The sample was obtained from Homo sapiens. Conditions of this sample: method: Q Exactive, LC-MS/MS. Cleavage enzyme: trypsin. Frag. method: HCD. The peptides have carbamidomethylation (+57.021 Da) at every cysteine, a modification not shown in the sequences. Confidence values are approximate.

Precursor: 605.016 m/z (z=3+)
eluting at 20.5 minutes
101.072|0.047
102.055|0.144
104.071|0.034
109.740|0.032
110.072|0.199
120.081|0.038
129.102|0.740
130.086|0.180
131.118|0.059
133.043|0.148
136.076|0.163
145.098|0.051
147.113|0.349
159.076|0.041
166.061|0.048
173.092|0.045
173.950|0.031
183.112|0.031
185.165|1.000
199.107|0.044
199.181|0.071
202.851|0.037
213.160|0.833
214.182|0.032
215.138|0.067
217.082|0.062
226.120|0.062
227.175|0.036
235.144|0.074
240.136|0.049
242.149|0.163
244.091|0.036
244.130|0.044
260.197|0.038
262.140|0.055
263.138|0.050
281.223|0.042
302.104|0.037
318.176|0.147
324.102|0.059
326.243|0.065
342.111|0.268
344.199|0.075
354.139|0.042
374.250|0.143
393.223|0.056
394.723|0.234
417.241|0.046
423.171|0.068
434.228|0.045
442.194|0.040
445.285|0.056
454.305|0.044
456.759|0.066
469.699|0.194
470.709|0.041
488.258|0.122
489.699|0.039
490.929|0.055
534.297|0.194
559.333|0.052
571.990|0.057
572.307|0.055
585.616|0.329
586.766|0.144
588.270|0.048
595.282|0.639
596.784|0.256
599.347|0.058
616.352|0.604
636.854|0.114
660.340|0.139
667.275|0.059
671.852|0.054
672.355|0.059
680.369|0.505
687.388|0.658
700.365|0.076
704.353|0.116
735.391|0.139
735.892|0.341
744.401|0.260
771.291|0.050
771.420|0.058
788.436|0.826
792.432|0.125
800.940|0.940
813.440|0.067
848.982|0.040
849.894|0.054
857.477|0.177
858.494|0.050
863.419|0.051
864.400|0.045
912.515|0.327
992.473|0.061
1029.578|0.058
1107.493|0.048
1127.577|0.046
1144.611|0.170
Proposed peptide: VLLQSKDQITAGNAARK
Reliability: 99%
PTMs: none
Molecular formula: C77H137N25O25
Source protein: Bifunctional phosphoribosylaminoimidazole carboxylase/phosphoribosylaminoimidazole succinocarboxamide synthetase (PAICS, P22234)
Protein's organism: Homo sapiens
Order taken from the database: A15-R16
Marked peaks:
y1	147.11
y3	374.25
y4	445.29
y5	559.33
y6	616.35
y7	687.39
y7²⁺	344.20
y8	788.44
y8²⁺	394.72
y10	1029.58
y11	1144.61
y12²⁺	636.85
y13²⁺	680.37
y14²⁺	744.40
y15²⁺	800.94
y15³⁺	534.30
y16²⁺	857.48
y16³⁺	571.99
b2	213.16
b3	326.24
b4	454.31
b8	912.52
b8²⁺	456.76
b11²⁺	599.35
y1-H2O	129.10
y1-NH3	130.09
y8-NH3	771.42
y11-NH3	1127.58
y13-NH3²⁺	671.85
y14-H2O²⁺	735.39
y14-NH3²⁺	735.89
y15-NH3²⁺	792.43
y16-NH3²⁺	848.98
a2	185.17
internal TA-CO	145.10
internal TA	173.09
internal LL-CO	199.18
internal IT	215.14
internal LL	227.18
internal LQ	242.15
internal DQ	244.09
internal KD	244.13
imm(Q)	101.07
y13-NH3²⁺ isotope	672.36